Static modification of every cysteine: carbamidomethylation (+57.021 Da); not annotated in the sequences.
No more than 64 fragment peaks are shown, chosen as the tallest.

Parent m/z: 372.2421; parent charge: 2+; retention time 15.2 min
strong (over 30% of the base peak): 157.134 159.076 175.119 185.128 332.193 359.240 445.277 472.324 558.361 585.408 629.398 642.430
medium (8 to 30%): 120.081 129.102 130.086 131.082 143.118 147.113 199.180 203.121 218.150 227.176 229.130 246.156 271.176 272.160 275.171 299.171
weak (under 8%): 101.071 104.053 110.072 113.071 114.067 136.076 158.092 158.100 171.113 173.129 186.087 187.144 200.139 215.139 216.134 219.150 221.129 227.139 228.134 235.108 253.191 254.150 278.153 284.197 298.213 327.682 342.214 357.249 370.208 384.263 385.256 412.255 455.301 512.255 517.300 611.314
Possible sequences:
* TGLLIAR | 0.99
PTMs: none; Calculated monoisotopic mass: 742.4701 Da; Intensity explained: 40%; Backbone bonds with an ion: 6 of 6; From protein: Large ribosomal subunit protein uL18 (RPL5, P26321); Protein positions: 101-107; Protein's organism: Saccharomyces cerevisiae; Termini: one end was not made by the enzyme
Annotation: 131.082 -> a2; 158.092 -> y1-NH3; 159.076 -> b2; 175.119 -> y1; 229.130 -> y2-NH3; 246.156 -> y2; 254.150 -> b3-H2O; 272.160 -> b3; 284.197 -> GLL internal; 298.213 -> LIA internal; 342.214 -> y3-NH3; 359.240 -> y3; 455.301 -> y4-NH3; 472.324 -> y4; 585.408 -> y5; 642.430 -> y6

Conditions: Source species: Saccharomyces cerevisiae. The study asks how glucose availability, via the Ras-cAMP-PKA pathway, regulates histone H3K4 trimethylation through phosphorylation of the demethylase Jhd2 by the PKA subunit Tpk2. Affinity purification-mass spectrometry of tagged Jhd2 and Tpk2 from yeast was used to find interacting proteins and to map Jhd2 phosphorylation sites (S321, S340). Sample details: material: affinity-purified protein complexes from cell lysate; medium: YPD rich medium; time: grown to OD600 1.0; extract: anti-FLAG or IgG bead affinity purification, on-bead trypsin digest. The sample was digested using trypsin. Note that the data were acquired on Q Exactive HF with HCD fragmentation.